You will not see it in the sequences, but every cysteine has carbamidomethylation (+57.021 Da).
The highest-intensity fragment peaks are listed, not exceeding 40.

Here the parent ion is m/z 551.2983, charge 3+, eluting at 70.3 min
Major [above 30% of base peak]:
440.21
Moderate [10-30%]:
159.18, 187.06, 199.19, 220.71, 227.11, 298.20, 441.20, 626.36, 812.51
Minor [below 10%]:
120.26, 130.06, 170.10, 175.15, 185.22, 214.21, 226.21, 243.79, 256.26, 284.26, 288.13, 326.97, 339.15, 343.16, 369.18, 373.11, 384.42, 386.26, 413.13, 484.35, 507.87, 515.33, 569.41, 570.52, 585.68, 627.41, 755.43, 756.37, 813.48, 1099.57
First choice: LIAIAATWGEGEPPAR
Posterior probability: 99%
Next best: none
Mods: none; Molecular formula: C75H118N20O22
Peaks accounted for: immonium W = 159.18; y1 = 175.15; a2 = 199.19; y4++ = 220.71; b2 = 227.11; b3 = 298.20; y3 = 343.16; y4 = 440.21; y4 isotope = 441.20; y5 = 569.41; y11++ = 585.68; y6 = 626.36; y6 isotope = 627.41; y7 = 755.43; y8 = 812.51; y8 isotope = 813.48; y10 = 1099.57

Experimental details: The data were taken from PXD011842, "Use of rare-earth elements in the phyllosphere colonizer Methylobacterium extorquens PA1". Sample: Methylorubrum extorquens PA1. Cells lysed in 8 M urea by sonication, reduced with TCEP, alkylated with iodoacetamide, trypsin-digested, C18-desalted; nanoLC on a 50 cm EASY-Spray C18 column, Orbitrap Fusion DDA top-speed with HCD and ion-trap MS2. Experimental condition: strain: PA1; material: bacterial cells. Protease for the digest: trypsin. MS2 spectra: HCD, acquired on Orbitrap Fusion. Expect fragment mass errors of up to 0.5 m/z.